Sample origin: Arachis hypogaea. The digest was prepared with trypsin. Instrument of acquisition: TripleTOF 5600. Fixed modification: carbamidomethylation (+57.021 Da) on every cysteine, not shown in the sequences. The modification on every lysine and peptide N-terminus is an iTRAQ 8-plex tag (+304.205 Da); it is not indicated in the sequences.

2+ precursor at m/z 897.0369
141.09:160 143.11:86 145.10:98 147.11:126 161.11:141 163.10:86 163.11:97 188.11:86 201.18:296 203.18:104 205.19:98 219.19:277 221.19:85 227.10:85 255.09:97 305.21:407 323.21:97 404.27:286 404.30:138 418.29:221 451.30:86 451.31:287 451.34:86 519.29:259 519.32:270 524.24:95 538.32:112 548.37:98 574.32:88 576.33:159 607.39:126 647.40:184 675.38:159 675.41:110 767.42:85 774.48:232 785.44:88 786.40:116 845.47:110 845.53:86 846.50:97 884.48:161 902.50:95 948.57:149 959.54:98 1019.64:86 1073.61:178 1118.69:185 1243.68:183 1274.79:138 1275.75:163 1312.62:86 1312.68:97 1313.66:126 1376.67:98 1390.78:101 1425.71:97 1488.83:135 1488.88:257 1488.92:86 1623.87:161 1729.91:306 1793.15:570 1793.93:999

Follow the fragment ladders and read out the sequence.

At charge 2+, a precursor m/z of 897.0369 gives a neutral mass of 1792.059 Da.

y ladder, read from the C-terminal end, beginning with water plus a proton (19.018):
y1 451.31: +432.29 = K(+304.21)
y(n) 948.57: +497.26 = a stretch of undetermined residues
y(n) 1118.69: +170.12 = a gap (could be A + V, or G + L/I, in either order)
y(n) 1274.79: +156.10 = a gap (could be R, or G + V, in either order)
Mass difference, last y ion to MH+: 518.28 = a stretch of undetermined residues

b ladder, starting at 1.007 for a proton, read from the N-terminus:
b1 404.27: +403.26 = V with the terminal +304.21
b3 576.33: +172.06 = a gap (could be D + G, in either order)
b5 774.48: +198.15 = tentatively V + V
b(n) 1073.61: +299.13 = a stretch of undetermined residues

Given the precursor mass, the b ion at 404.27 and the y ion at 1274.79 break bonds that are 115.01 apart: D
Given the precursor mass, the b ion at 576.33 and the y ion at 1274.79 break bonds that are 57.05 apart: G
Given the precursor mass, the b ion at 576.33 and the y ion at 1118.69 break bonds that are 99.05 apart: V
Given the precursor mass, the b ion at 774.48 and the y ion at 1118.69 break bonds that are 99.10 apart: V
Given the precursor mass, the b ion at 774.48 and the y ion at 948.57 break bonds that are 71.02 apart: A
Given the precursor mass, the b ion at 1073.61 and the y ion at 948.57 break bonds that are 228.11 apart: a gap (could be D + L/I, or E + V, or M + P, in either order)
Given the precursor mass, the b ion at 1073.61 and the y ion at 451.31 break bonds that are 269.15 apart: a stretch of undetermined residues

What the steps support is VDGVVA(228.11 Da)(269.15 Da)K; they leave the rest open.

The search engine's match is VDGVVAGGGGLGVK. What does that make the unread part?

The gap of 228.11 is GGGG, calculated 228.086.
The gap of 269.15 is LGV, calculated 269.174.
Whole peptide: calculated 1792.067 Da, measured 1792.059.

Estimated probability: 99%
Marked peaks:
305.21 intact tag
404.27 b1
451.31 y1
519.32 b2
576.33 b3
774.48 b5
948.57 y8
959.54 b8
1073.61 b10
1118.69 y10
1243.68 b12
1274.79 y12